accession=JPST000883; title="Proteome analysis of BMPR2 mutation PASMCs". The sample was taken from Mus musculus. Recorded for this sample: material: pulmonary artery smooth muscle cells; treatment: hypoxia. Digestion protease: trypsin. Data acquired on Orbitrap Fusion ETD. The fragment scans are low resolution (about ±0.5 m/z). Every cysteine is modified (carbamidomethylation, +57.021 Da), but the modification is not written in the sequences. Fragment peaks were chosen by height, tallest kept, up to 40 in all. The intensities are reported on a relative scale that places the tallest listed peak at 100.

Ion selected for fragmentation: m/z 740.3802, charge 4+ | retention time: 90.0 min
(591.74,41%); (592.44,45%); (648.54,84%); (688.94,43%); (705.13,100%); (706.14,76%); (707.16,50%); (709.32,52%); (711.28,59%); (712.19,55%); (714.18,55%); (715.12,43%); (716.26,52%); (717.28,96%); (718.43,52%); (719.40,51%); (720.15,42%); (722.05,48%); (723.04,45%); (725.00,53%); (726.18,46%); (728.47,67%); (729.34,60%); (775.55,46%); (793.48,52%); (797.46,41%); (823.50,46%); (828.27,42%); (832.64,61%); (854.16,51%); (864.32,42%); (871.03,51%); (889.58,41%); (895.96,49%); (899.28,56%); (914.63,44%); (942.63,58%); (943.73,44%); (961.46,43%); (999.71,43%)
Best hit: LGRPSLSSEVGVIICDISNPASLDEMAK (probable)
Modified residues: only the fixed ones | Formula: C125H212N34O44S2 | Calculated monoisotopic mass: 2957.4838 Da | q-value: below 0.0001 | From protein: Saccharopine dehydrogenase-like oxidoreductase (Sccpdh, Q8R127) | Residues: 63-90 | Organism: Mus musculus | Observed mass: 2957.492 Da | Residues the ladder does not order: L1-S7, S8-I14, C15-S18, A21-K28
Fragment matches: 705.13 [b14^2], 711.28 [b7], 864.32 [y8], 942.63 [b18^2], 961.46 [y9], 999.71 [b19^2]